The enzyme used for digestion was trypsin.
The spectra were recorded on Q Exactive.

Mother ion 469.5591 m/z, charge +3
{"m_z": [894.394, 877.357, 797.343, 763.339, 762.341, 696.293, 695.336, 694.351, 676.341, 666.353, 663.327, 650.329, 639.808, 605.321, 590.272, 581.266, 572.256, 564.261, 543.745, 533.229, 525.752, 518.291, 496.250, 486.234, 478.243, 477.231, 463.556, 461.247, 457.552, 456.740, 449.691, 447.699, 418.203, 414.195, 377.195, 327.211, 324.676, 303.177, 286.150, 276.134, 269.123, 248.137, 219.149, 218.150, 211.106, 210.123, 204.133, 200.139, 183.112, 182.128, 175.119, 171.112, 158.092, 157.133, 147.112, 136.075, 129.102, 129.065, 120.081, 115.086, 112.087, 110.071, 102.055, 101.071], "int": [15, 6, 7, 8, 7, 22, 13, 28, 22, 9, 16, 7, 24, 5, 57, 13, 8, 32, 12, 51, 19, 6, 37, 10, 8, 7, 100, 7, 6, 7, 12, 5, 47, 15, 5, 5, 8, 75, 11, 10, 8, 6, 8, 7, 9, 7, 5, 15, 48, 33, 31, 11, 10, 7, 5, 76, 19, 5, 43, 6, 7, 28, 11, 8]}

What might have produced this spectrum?
QVERPTYDDGAR
Confidence: very strong, 99%

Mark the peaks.
ion	m/z
a1	101.07
immonium E	102.06
immonium R-NH3	112.09
int. GA	129.07
immonium Y	136.08
y1-NH3	158.09
y1	175.12
a2	200.14
b2-H2O	210.12
b2-NH3	211.11
b4-H2O(2+)	248.14
y3-NH3	286.15
y3	303.18
y4	418.20
y8(2+)	447.70
p-H2O(3+)	463.56
b8-H2O(2+)	486.23
b4-NH3	496.25
y9(2+)	525.75
y5	533.23
b9-H2O(2+)	543.75
b10-H2O(2+)	572.26
b10(2+)	581.27
y10(2+)	590.27
y11(2+)	639.81
b6-NH3	694.35
y6	696.29
y7	797.34
y8-NH3	877.36
y8	894.39

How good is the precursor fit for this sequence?
Calculated m/z: 469.5601; error: -2.2 ppm.

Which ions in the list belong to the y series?
y1, y3, y4, y5, y6, y7, y8, y9, y10 and y11.

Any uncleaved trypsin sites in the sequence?
Zero missed sites.

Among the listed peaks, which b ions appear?
b10.